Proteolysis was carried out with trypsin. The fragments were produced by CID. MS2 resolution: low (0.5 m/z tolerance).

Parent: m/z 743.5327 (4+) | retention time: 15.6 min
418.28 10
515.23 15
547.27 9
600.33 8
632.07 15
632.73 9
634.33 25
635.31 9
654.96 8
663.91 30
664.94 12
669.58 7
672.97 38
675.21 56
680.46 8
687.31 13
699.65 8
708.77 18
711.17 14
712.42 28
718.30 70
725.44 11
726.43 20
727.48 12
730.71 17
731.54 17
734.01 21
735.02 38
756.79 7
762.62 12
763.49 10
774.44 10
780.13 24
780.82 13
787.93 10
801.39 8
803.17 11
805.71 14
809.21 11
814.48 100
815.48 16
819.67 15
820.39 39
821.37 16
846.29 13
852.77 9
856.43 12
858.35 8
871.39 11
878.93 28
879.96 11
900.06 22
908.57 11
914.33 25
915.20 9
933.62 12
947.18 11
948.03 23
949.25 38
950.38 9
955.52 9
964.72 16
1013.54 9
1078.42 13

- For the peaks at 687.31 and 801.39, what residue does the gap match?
  Observed difference: 114.08. Matching residue: asparagine (N). Residue mass: 114.04.

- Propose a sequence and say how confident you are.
  RQDDGDNNEESHDDEHEEGESEGEGR
Estimated confidence: 99%

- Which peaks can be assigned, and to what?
  418.28 -> y4; 515.23 -> b4; 547.27 -> y5; 634.33 -> y6; 635.31 -> y6 iso1; 672.97 -> y12++; 675.21 -> b17+++; 687.31 -> b6; 699.65 -> b12++; 718.30 -> b18+++; 756.79 -> b13++; 787.93 -> y14++; 801.39 -> b7; 814.48 -> b14++; 820.39 -> y8; 821.37 -> y8 iso1; 856.43 -> y15++; 858.35 -> y23+++; 878.93 -> b15++; 900.06 -> y16++; 949.25 -> y9; 950.38 -> y9 iso1; 964.72 -> y17++; 1078.42 -> y10

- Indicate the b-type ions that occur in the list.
  b4, b6, b7, b12, b13, b14, b15, b17 and b18.

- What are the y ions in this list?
  y4, y5, y6, y8, y9, y10, y12, y14, y15, y16, y17 and y23.

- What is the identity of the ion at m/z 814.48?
  m/z 814.48 is identified as b14++, representing the first 14 residues (RQDDGDNNEESHDD), charge 2+.

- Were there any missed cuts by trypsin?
  missed=1; after R1.